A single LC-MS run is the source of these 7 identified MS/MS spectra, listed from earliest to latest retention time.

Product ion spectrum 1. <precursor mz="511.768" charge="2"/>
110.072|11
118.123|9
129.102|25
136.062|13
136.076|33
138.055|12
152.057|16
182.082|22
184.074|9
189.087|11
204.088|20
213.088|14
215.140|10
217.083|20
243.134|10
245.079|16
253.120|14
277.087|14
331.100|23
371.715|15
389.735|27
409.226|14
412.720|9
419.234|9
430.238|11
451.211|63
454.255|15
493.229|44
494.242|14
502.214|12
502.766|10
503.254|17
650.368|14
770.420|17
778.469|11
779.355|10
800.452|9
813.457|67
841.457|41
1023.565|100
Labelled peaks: 182.082 y1 | 253.120 y2 | 650.368 y5 | 778.469 y6 | 389.735 y6^2 | 454.255 y7^2 | 245.079 b2 | 770.420 b6 | 841.457 b7 | 412.720 b7-NH3^2 | 217.083 a2 | 502.766 precursor-H2O^2 | 503.254 precursor-NH3^2 | 136.076 Y immonium
Sequence: DEKRQLAY
Chance of being right: 99%
Formula: C44H71N13O15 | Explained intensity: 32% | Stretches of unproven order: R4-L6

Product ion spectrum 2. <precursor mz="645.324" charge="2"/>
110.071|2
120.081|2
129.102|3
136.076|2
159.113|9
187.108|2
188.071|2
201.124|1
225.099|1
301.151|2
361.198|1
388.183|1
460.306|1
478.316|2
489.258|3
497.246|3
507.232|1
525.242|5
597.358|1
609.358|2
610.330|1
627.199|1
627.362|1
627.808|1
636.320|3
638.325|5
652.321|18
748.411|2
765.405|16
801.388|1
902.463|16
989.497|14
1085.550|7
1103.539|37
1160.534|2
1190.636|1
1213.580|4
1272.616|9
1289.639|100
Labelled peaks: 361.198 y2 | 489.258 y3 | 652.321 y4 | 765.405 y5 | 902.463 y6 | 989.497 y7 | 1103.539 y8 | 187.108 b2 | 301.151 b3 | 388.183 b4 | 525.242 b5 | 638.325 b6 | 801.388 b7 | 1085.550 b9 | 507.232 b5-H2O | 159.113 a2 | 497.246 a5 | 610.330 a6 | 636.320 precursor-H2O^2 | 1289.639 precursor | 225.099 internal SH | 110.071 H immonium | 136.076 Y immonium
Sequence: SVNSHIYQRW
Chance of being right: 99%
Formula: C58H84N18O16 | Explained intensity: 88% | Stretches of unproven order: S1-V2

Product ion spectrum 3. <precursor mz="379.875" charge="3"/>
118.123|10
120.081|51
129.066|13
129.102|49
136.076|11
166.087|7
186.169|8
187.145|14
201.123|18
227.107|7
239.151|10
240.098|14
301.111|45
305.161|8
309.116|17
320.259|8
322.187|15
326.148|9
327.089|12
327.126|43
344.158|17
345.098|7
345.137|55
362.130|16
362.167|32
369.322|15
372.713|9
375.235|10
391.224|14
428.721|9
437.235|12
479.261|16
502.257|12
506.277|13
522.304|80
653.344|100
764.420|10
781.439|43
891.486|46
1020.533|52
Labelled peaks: 166.087 y1 | 322.187 y2 | 522.304 y4 | 653.344 y5 | 781.439 y6 | 391.224 y6^2 | 305.161 y2-NH3 | 891.486 y7-H2O | 1020.533 y8-H2O | 201.123 a2 | 120.081 F immonium
Sequence: VEQKMSIRF
Chance of being right: 99%
Formula: C50H84N14O14S | Explained intensity: 46% | Stretches of unproven order: V1-Q3, S6-I7

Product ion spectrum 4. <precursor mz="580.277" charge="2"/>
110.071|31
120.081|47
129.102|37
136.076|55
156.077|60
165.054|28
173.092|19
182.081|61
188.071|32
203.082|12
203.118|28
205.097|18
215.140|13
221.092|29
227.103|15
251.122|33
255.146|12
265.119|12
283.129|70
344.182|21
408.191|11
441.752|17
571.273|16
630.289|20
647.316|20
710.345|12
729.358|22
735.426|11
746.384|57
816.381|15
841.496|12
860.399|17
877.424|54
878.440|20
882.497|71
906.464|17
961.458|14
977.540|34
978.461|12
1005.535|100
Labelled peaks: 182.081 y1 | 283.129 y2 | 647.316 b5 | 746.384 b6 | 877.424 b7 | 265.119 y2-H2O | 630.289 b5-NH3 | 729.358 b6-NH3 | 860.399 b7-NH3 | 571.273 precursor-H2O^2 | 120.081 F immonium | 136.076 Y immonium
Sequence: KEFQNVMTY
Chance of being right: 99%
Formula: C52H78N12O16S | Explained intensity: 38% | Stretches of unproven order: K1-N5

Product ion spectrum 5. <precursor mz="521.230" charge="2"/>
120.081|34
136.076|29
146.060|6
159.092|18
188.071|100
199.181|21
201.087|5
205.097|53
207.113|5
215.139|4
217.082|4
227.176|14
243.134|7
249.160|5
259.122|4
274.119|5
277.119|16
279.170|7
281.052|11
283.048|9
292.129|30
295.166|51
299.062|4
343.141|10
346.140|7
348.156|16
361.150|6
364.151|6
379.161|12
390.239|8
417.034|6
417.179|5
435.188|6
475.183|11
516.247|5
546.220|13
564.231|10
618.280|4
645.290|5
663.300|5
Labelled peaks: 205.097 y1 | 292.129 y2 | 379.161 y3 | 217.082 b2 | 364.151 b3 | 564.231 b5 | 663.300 b6 | 274.119 y2-H2O | 361.150 y3-H2O | 346.140 b3-H2O | 475.183 b4-H2O | 546.220 b5-H2O | 645.290 b6-H2O | 348.156 internal FEA | 435.188 internal SFEA | 120.081 F immonium | 159.092 W immonium
Sequence: ESFEAVSSW
Chance of being right: 99%
Formula: C47H64N10O17 | Explained intensity: 42% | Stretches of unproven order: E1-S2, E4-A5

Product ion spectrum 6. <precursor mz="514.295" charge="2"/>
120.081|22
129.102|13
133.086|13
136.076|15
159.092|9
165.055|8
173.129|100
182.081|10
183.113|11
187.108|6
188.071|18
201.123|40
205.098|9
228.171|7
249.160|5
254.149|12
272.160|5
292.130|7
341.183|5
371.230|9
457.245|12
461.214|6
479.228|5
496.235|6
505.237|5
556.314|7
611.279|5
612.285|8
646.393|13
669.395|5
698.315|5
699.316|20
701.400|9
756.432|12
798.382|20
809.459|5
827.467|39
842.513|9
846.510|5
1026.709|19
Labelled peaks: 182.081 y1 | 457.245 y3 | 556.314 y4 | 669.395 y5 | 756.432 y6 | 827.467 y7 | 201.123 b2 | 272.160 b3 | 846.510 b8 | 809.459 y7-H2O | 183.113 b2-H2O | 254.149 b3-H2O | 341.183 b4-H2O | 173.129 a2 | 228.171 internal VK | 371.230 internal ASLV | 120.081 F immonium | 136.076 Y immonium
Sequence: SIASLVKFY
Chance of being right: 99%
Formula: C50H78N10O13 | Explained intensity: 60% | Stretches of unproven order: S1-I2, K7-F8

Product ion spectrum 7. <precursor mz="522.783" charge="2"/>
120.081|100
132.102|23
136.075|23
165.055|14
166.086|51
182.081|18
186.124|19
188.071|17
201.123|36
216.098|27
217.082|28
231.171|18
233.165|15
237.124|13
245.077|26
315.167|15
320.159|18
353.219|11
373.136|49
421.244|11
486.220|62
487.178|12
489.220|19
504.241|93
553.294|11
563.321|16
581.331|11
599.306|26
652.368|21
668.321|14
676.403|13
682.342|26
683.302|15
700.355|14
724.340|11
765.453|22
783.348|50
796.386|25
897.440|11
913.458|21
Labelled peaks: 132.102 y1 | 231.171 y2 | 245.077 b2 | 373.136 b3 | 486.220 b4 | 599.306 b5 | 700.355 b6 | 913.458 b8 | 682.342 b6-H2O | 796.386 b7-H2O | 217.082 a2 | 315.167 internal TNV
Sequence: DEQLLTNVL
Chance of being right: 99%
Formula: C45H77N11O17 | Explained intensity: 33% | Stretches of unproven order: D1-E2

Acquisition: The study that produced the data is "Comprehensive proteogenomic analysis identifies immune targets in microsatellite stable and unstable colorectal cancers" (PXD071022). The sample was obtained from Homo sapiens. Recorded for this sample: material: primary tumor tissue (large intestine); clinical group: colorectal adenocarcinoma; extract: HLA class I peptides (W6/32 immunoprecipitation). Enzyme field: none; sample not digested. Instrument for these spectra: Orbitrap Ascend.